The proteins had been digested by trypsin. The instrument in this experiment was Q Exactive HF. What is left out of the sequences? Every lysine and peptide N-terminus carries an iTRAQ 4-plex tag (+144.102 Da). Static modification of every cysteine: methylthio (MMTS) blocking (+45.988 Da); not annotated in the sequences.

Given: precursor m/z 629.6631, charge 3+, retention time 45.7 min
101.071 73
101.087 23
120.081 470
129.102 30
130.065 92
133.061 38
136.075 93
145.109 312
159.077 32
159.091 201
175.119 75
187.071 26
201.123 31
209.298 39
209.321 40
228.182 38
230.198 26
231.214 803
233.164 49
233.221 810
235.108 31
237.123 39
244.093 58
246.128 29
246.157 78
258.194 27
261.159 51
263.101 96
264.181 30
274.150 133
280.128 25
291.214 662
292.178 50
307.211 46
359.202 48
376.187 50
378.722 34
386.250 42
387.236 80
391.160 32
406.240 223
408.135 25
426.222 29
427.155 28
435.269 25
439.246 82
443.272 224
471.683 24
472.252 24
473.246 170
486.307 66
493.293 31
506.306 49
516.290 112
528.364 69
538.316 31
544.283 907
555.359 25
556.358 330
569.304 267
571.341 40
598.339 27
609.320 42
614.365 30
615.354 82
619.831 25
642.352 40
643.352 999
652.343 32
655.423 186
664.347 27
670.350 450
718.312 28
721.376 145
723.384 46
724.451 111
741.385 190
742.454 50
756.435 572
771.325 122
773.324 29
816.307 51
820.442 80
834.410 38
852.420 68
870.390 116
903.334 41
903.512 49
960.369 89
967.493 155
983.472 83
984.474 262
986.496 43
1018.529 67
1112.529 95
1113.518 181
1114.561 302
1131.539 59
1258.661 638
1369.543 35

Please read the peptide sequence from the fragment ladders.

For precursor m/z 629.6631 and charge 3+: neutral mass 1885.967 Da.

The y-ion series, read from the C-terminus, with a start of 19.018 (water plus a proton):
y1 291.214: +272.196 = K(+144.10)
y2 406.240: +115.026 = D
y3 569.304: +163.064 = Y
y4 670.350: +101.046 = T
y5 741.385: +71.035 = A
y7 984.474: +243.089 = a gap that fits D + Q, or E + N, or G + W (order open)
y8 1131.539: +147.065 = F
Delta (MH+ - last y): 755.44 = a stretch of undetermined residues

Series: b; read from: N-terminus; start: a proton (1.007):
b2 359.202: +358.195 = a gap that fits D + V, after taking off the terminal +144.10 (order open)
b3 473.246: +114.044 = N
b4 544.283: +71.037 = A
b5 643.352: +99.069 = V
b6 756.435: +113.083 = L/I
b8 1018.529: +262.094 = a gap that fits C(+45.99) + L/I, or D + F, or M + M (order open)

b 1018.529 plus y 984.474 differs from the neutral mass plus two protons by 115.02 = D
b 1018.529 plus y 741.385 differs from the neutral mass plus two protons by 128.07 = Q

So far the sequence reads (358.195 Da)NAVLFDQATYDK, with masses in place of the unread parts. I and L are not distinguished.

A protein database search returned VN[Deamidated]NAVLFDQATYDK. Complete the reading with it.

358.195 Da is [iTRAQ4plex]-VN[Deamidated], whose residues add up to 358.197.
Peptide mass: 1885.967 Da (calculated).

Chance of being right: 95%
What each peak is: 101.07 [imm(Q)], 120.08 [imm(F)], 136.08 [imm(Y)], 145.11 [intact tag], 233.16 [LF-CO internal], 235.11 [FD-CO internal], 244.09 [DQ internal], 261.16 [LF internal], 263.10 [FD internal], 291.21 [y1], 359.20 [b2], 376.19 [LFD internal], 391.16 [FDQ internal], 406.24 [y2], 426.22 [y6-H2O^2], 473.25 [b3], 516.29 [a4], 544.28 [b4], 569.30 [y3], 615.35 [a5], 643.35 [b5], 652.34 [y4-H2O], 670.35 [y4], 723.38 [y5-H2O], 741.39 [y5], 756.44 [b6], 852.42 [y6-NH3], 984.47 [y7], 1018.53 [b8], 1131.54 [y8]